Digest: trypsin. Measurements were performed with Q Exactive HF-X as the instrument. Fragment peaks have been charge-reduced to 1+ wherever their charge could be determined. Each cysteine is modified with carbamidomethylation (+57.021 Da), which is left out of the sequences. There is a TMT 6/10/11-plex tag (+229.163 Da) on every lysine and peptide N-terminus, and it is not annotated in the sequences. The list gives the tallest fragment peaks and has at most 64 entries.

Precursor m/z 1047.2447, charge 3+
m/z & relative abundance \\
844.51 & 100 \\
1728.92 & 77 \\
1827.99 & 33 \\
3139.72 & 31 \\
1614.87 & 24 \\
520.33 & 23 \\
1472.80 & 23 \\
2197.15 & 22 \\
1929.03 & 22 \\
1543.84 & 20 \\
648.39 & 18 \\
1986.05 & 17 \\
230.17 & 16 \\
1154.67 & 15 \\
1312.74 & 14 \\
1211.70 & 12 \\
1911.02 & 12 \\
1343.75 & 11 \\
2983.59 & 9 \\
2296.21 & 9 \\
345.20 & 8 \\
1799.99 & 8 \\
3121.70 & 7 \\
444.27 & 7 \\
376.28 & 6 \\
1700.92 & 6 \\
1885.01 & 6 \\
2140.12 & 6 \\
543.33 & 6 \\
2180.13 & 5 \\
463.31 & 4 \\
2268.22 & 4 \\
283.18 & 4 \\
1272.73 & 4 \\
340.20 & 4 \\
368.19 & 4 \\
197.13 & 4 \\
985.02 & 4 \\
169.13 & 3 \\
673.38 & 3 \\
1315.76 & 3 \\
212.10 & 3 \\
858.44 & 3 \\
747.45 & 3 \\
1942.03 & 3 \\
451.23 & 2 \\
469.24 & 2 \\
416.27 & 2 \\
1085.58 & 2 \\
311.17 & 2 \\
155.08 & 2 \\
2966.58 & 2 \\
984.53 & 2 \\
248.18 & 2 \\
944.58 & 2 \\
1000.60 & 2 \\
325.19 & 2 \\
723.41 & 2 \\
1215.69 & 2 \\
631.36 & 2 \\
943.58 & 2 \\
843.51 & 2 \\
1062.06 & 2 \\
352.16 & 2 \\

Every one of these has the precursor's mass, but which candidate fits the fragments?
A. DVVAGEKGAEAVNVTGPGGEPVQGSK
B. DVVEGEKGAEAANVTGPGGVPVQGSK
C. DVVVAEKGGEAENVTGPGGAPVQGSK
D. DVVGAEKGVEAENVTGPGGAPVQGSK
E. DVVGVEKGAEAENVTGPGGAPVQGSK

Answer: B

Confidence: 99%
Ion assignments: 155.08 (int(GP)), 169.13 (int(VP-CO)), 197.13 (int(VP)), 212.10 (int(GPG)), 230.17 (tag ion), 311.17 (int(PGGV)), 325.19 (int(PVQ)), 345.20 (b1), 376.28 (y1), 416.27 (a2), 444.27 (b2), 463.31 (y2), 469.24 (int(PVQGS)), 520.33 (y3), 543.33 (b3), 631.36 (y4-NH3), 648.39 (y4), 747.45 (y5), 844.51 (y6), 858.44 (b6), 943.58 (y7), 984.53 (b16-H2O++), 985.02 (b16-NH3++), 1000.60 (y8), 1062.06 (b18-NH3++), 1154.67 (y10), 1211.70 (y11), 1215.69 (b7), 1272.73 (b8), 1312.74 (y12), 1315.76 (a9), 1343.75 (b9), 1472.80 (b10), 1543.84 (b11), 1614.87 (b12), 1700.92 (a13), 1728.92 (b13), 1799.99 (a14), 1827.99 (b14), 1911.02 (b15-H2O), 1929.03 (b15), 1986.05 (b16), 2140.12 (b18), 2180.13 (b19-NH3), 2197.15 (b19), 2268.22 (a20), 2296.21 (b20), 3139.72 (p)